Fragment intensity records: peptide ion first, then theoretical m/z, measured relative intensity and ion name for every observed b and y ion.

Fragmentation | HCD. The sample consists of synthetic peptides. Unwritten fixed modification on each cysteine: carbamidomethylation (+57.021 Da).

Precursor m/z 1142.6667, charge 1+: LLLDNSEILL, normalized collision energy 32
227.175 100 b2+
340.259 30 b3+
455.286 34 b4+
569.329 12 b5+
656.361 12 b6+
785.404 53 b7+
898.488 13 b8+

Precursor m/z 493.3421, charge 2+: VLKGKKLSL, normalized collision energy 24
132.102 2 y1+
213.160 21 b2+
219.134 15 y2+
332.218 2 y3+
341.255 4 b3+
384.279 5 b7++
387.266 100 y7++
398.276 2 b4+
427.795 24 b8++
443.808 45 y8++
460.313 6 y4+
526.371 4 b5+
588.408 3 y5+
645.429 46 y6+
654.466 5 b6+
767.550 10 b7+
773.524 53 y7+
886.608 4 y8+

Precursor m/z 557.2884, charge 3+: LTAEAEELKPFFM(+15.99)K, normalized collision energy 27
147.113 2 y1+
215.139 24 b2+
286.176 1 b3+
294.148 3 y2+
343.173 2 y5++
407.220 1 y6++
415.219 1 b4+
441.217 2 y3+
463.762 1 y7++
486.256 1 b5+
528.283 1 y8++
588.285 1 y4+
592.805 4 y9++
615.298 1 b6+
628.323 18 y10++
685.338 16 y5+
692.844 18 y11++
728.363 100 y12++
744.341 2 b7+
762.376 1 b13++
778.887 51 y13++
813.433 5 y6+
857.425 1 b8+
926.517 3 y7+
1055.559 2 y8+
1184.602 1 y9+
1255.639 1 y10+
1384.682 1 y11+

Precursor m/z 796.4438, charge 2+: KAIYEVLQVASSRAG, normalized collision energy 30
200.139 15 b2+
313.223 46 b3+
390.210 12 y4+
476.287 27 b4+
477.242 35 y5+
548.279 59 y6+
605.329 28 b5+
647.347 51 y7+
704.398 34 b6+
723.409 17 b13++
758.928 10 b14++
775.406 81 y8+
817.482 25 b7+
888.490 100 y9+
945.540 13 b8+
987.558 63 y10+
1044.609 13 b9+
1116.601 64 y11+
1279.664 66 y12+
1392.748 24 y13+
1463.785 16 y14+

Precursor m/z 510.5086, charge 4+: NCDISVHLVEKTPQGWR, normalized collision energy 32
175.119 20 y1+
275.081 13 b2+
322.169 70 y5++
372.693 19 y6++
390.108 6 b3+
418.220 21 y3+
436.741 5 y7++
450.914 40 y11+++
483.937 7 y12+++
501.262 18 y8++
512.948 55 y13+++
546.278 15 y4+
550.642 43 y14+++
550.796 31 y9++
588.985 17 y15+++
607.338 42 y10++
642.328 7 y16+++
643.331 100 y5+
675.867 33 y11++
725.402 7 y12++
744.379 24 y6+
768.918 39 y13++
872.474 7 y7+
1001.516 16 y8+
1100.585 5 y9+

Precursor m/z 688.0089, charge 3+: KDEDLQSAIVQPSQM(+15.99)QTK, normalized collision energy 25
147.113 3 y1+
408.690 3 b7++
418.203 27 y7++
444.209 7 b8++
482.232 3 y8++
500.751 13 b9++
523.254 4 y4+
531.766 6 y9++
550.285 8 b10++
601.283 3 b5+
614.314 4 b11++
729.341 4 b6+
738.345 4 y6+
835.398 100 y7+
887.411 25 b8+
963.456 16 y8+
1000.495 31 b9+
1062.525 13 y9+
1099.563 10 b10+
1227.622 4 b11+

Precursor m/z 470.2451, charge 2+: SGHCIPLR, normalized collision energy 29
145.061 2 b2+
175.119 17 y1+
282.120 32 b3+
288.203 1 y2+
326.647 1 b6++
329.689 1 y5++
383.189 1 b7++
385.256 44 y3+
398.218 100 y6++
426.729 14 y7++
442.150 18 b4+
498.340 33 y4+
555.234 11 b5+
652.287 2 b6+
658.370 97 y5+
765.371 2 b7+
795.429 4 y6+

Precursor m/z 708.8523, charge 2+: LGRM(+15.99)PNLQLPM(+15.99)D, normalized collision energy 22
281.080 1 y2+
327.214 1 b3+
378.133 100 y3+
463.747 2 b8++
474.249 3 b4+
491.217 16 y4+
520.289 4 b9++
568.816 4 b10++
571.302 1 b5+
619.276 3 y5+
623.800 1 y10++
642.334 11 b11++
652.310 1 y11++
685.345 2 b6+
732.360 1 y6+
798.429 6 b7+
926.488 17 b8+
943.455 2 y8+
1039.572 80 b9+
1090.491 1 y9+

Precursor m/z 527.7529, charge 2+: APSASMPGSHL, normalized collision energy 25
132.102 5 y1+
169.097 23 b2+
256.129 13 b3+
269.161 10 y2+
327.166 10 b4+
414.198 6 b5+
443.708 2 y9++
462.206 12 b10++
492.234 100 y10++
510.267 70 y5+
545.239 11 b6+
641.308 17 y6+
642.292 3 b7+
728.340 36 y7+
799.377 15 y8+
886.409 62 y9+
983.461 4 y10+

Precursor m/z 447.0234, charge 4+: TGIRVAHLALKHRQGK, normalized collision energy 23
147.113 19 y1+
159.076 12 b2+
299.687 7 b6++
313.180 27 y5++
350.889 6 y9+++
368.217 94 b7++
377.228 8 y6++
387.580 6 b11+++
396.576 29 y10+++
420.255 8 y11+++
424.759 37 b8++
428.262 14 b4+
433.267 12 b12+++
433.770 15 y7++
460.277 33 b9++
469.288 83 y8++
488.294 10 y4+
516.819 15 b10++
525.830 100 y9++
527.330 5 b5+
543.006 22 y14+++
546.994 16 b15+++
562.013 52 y15+++
580.867 12 b11++
594.360 25 y10++
598.367 21 b6+
625.353 11 y5+
735.426 14 b7+

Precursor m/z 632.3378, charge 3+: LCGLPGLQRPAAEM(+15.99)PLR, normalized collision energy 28
175.119 2 y1+
274.122 18 b2+
331.143 34 b3+
444.228 5 b4+
532.291 1 y4+
592.814 2 y10++
598.302 1 b6+
649.356 1 y11++
677.867 5 y12++
726.393 100 y13++
782.935 4 y14++
803.408 1 y7+
811.446 47 y15++
891.461 10 y16++
900.461 2 y8+

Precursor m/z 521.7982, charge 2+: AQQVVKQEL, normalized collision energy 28
132.102 28 y1+
200.103 100 b2+
328.162 48 b3+
389.203 11 y3+
422.250 9 y7++
427.230 27 b4+
456.251 15 b8++
486.280 5 y8++
517.298 46 y4+
526.298 14 b5+
616.366 52 y5+
715.435 41 y6+
782.452 15 b7+
843.493 78 y7+
911.495 20 b8+